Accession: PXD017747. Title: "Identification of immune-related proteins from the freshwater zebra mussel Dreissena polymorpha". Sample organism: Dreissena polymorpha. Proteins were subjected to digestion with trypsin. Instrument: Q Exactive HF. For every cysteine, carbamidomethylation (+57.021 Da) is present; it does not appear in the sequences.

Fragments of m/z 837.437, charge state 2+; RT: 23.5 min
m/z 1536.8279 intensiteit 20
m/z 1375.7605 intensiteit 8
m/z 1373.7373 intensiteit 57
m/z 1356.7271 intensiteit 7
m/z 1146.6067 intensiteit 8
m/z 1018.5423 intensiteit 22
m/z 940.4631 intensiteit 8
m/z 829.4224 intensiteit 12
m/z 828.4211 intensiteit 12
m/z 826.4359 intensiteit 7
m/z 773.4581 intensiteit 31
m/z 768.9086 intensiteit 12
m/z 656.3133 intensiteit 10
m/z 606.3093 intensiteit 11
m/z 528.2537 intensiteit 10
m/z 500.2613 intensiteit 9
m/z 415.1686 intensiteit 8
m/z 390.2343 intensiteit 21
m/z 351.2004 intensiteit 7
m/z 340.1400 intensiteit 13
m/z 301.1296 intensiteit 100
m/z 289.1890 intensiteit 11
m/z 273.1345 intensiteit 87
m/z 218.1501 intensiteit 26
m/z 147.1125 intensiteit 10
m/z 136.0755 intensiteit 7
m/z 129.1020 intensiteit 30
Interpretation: HYGGLQGLNKSETAAK
Probability correct: 0.99
Close rivals: none close
PTMs: none
Molecular formula: C72H116N22O24
Theoretical neutral mass: 1672.8533 Da
Bond coverage: 11 of 15
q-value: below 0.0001
From protein: Phosphoglycerate mutase (DPMN_164016, A0A9D4ESX3)
Precursor neutral mass: 1672.859 Da
Order not shown by the fragments: G7-N9, S11-E12
Identified fragments: 129.1020 (y1-H2O) | 136.0755 (imm Y) | 147.1125 (y1) | 218.1501 (y2) | 273.1345 (a2) | 289.1890 (y3) | 301.1296 (b2) | 340.1400 (b3-H2O) | 390.2343 (y4) | 415.1686 (b4) | 500.2613 (a5) | 528.2537 (b5) | 606.3093 (y6) | 656.3133 (b6) | 768.9086 (y15++) | 828.4211 (precursor-H2O++) | 940.4631 (b9) | 1018.5423 (y10) | 1146.6067 (y11) | 1356.7271 (y14-NH3) | 1373.7373 (y14) | 1536.8279 (y15)